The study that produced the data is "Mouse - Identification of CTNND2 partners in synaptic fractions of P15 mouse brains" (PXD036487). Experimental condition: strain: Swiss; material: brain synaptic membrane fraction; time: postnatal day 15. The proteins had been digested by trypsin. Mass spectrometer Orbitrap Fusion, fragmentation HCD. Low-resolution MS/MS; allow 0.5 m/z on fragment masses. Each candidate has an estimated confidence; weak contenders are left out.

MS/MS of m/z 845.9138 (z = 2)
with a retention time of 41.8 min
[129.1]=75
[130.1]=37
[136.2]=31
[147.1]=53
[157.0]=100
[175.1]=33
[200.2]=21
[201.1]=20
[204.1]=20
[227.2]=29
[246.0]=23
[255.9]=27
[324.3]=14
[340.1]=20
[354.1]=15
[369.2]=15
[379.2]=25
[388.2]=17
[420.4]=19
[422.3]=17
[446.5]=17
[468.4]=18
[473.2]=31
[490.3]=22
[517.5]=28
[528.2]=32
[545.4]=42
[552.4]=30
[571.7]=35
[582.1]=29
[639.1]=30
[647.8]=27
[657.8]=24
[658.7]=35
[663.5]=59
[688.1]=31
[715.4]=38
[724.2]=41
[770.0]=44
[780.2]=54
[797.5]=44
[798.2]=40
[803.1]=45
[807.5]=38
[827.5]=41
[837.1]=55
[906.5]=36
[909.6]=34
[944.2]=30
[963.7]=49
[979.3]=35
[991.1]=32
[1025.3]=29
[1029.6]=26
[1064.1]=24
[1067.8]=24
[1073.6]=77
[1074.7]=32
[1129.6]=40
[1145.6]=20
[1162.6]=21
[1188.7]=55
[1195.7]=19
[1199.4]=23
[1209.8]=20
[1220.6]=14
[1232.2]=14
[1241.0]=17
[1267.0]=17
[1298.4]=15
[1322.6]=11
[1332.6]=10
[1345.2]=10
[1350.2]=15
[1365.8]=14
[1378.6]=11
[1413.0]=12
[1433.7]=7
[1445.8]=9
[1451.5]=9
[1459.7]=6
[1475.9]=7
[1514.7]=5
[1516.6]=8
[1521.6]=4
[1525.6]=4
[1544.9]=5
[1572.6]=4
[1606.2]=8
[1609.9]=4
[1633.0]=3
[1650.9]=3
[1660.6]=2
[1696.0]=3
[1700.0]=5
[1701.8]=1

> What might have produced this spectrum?
MFSHDGAGLSSGAGGLVK (confident)

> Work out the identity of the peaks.
- y1-H2O+, 129.1
- y1+, 147.1
- y2+, 246.0
- y9++, 388.2
- y5+ or y11++, 473.2
- y15++, 663.5
- y8+, 688.1
- b8+, 803.1
- precursor-H2O++, 837.1
- y13+, 1073.6
- y13+ isotope, 1074.7
- y14+, 1188.7
- b15+, 1332.6
- y16+, 1413.0
- b16+, 1445.8
- b17+, 1544.9

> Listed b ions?
b8, b15, b16 and b17.